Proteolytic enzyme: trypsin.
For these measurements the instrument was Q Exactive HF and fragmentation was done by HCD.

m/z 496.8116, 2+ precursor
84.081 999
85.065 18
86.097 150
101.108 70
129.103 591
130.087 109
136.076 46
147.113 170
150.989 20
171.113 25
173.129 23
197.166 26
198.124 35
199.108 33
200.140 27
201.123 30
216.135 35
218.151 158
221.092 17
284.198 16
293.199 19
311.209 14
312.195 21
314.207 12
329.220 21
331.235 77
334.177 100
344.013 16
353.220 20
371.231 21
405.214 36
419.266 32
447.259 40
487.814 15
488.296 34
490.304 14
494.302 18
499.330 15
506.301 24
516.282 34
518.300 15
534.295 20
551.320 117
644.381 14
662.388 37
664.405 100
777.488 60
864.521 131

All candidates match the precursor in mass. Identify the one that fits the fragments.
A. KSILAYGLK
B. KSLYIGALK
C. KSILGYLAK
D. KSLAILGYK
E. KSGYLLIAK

Choose C, KSILGYLAK.

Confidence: confident
Annotated peaks: 84.081 (imm(K-NH3)) | 129.103 (y1-H2O) | 147.113 (y1) | 218.151 (y2) | 86.097 (imm(L/I)) | 864.521 (y8) | 551.320 (y5) | 130.087 (y1-NH3) | 664.405 (y6) | 334.177 (int(LGY)) | 331.235 (y3) | 101.108 (a1) | 777.488 (y7) | 136.076 (imm(Y)) | 447.259 (int(ILGY)) | 662.388 (b6) | 405.214 (int(GYLA)) | 198.124 (b2-H2O) | 216.135 (b2) | 488.296 (prec-NH3²⁺) | 199.108 (b2-NH3) | 201.123 (y2-NH3) | 200.140 (y2-H2O) | 171.113 (int(LG)) | 329.220 (b3) | 371.231 (int(SILG)) | 312.195 (b3-NH3) | 534.295 (y5-NH3) | 494.302 (y4) | 221.092 (int(GY)) | 284.198 (int(ILG)) | 499.330 (b5) | 311.209 (b3-H2O) | 644.381 (b6-H2O) | 314.207 (y3-NH3)